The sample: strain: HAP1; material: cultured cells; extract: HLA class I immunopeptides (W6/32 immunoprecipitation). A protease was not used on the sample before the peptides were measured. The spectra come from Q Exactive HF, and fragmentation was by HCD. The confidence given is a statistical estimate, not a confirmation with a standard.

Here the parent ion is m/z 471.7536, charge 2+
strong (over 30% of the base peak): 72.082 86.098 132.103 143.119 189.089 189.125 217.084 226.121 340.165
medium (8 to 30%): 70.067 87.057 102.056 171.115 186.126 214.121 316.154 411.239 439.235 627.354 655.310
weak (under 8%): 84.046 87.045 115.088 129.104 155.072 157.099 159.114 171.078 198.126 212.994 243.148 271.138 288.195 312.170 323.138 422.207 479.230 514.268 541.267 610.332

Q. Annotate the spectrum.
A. 70.07 (Imm-P) | 72.08 (Imm-V) | 84.05 (Imm-E-H2O) | 86.10 (Imm-L/I) | 87.06 (Imm-N) | 102.06 (Imm-E) | 129.10 (int(VG-CO)) | 132.10 (y1) | 157.10 (int(VG)) | 171.12 (y2-H2O) | 186.13 (int(NV-CO)) | 189.09 (a2) | 189.13 (y2) | 198.13 (int(PQ-CO)) | 214.12 (int(NV)) | 217.08 (b2) | 226.12 (int(PQ)) | 271.14 (int(NVG)) | 288.20 (y3) | 316.15 (b3) | 340.17 (int(PQN)) | 439.24 (int(VPQN)) | 541.27 (b5) | 610.33 (y6-NH3) | 627.35 (y6) | 655.31 (b6)

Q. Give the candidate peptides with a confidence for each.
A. SEVPQNVGL [almost certain]

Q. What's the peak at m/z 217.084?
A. At m/z 217.084: b2, corresponding to the first 2 residues (SE), charge 1+.

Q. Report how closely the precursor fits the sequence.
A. Calculated m/z 471.7482 implies an error of +11.5 ppm.

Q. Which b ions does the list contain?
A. b2, b3, b5 and b6.